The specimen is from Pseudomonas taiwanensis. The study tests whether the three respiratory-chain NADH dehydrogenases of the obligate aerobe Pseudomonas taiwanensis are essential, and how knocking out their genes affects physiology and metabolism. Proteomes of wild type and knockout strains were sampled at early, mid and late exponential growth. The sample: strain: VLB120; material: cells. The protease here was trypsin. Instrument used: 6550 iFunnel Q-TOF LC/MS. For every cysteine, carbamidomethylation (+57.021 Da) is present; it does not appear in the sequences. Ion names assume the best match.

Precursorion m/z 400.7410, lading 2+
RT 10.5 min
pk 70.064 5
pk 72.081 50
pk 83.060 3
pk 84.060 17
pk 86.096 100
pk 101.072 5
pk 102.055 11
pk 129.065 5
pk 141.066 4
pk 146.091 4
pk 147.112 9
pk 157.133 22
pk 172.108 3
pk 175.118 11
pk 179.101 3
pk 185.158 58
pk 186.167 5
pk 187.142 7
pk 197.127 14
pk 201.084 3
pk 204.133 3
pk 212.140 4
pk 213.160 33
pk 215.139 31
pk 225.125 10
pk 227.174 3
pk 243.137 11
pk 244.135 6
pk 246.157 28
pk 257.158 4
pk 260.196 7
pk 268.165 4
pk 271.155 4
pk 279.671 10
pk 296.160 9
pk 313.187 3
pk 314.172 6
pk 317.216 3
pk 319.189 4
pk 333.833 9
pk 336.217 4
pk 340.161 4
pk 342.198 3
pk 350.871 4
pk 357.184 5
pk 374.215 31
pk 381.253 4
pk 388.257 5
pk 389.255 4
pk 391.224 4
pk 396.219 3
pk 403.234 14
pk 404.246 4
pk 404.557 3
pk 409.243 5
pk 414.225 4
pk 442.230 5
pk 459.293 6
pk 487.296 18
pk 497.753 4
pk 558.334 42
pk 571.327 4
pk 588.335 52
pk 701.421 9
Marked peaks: 147.11 is y1; 260.20 is y2; 317.22 is y3; 388.26 is y4; 459.29 is y5; 588.34 is y6; 701.42 is y7; 213.16 is b2; 342.20 is b3; 313.19 is AAGL internal; 72.08 is imm. V; 86.10 is imm. L/I; 102.06 is imm. E
Ranking:
1. VIEAAGLK, probability 0.90
Mods: none | Mass error: -16.1 ppm | Explained intensity: 38% | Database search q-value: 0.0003 | Source protein: Carbamoyl phosphate synthase large chain (carB, A0A7L9GL10) | Residues: 979-986 | Neutral mass: 799.467 Da | Residues whose order the peaks leave open: none
Probably mixed in: ELALQAR, charge 2, m/z 400.73; its peaks: 175.12 is y1; 246.16 is y2; 314.17 is b3; 374.22 is y3; 487.30 is y4; 558.33 is y5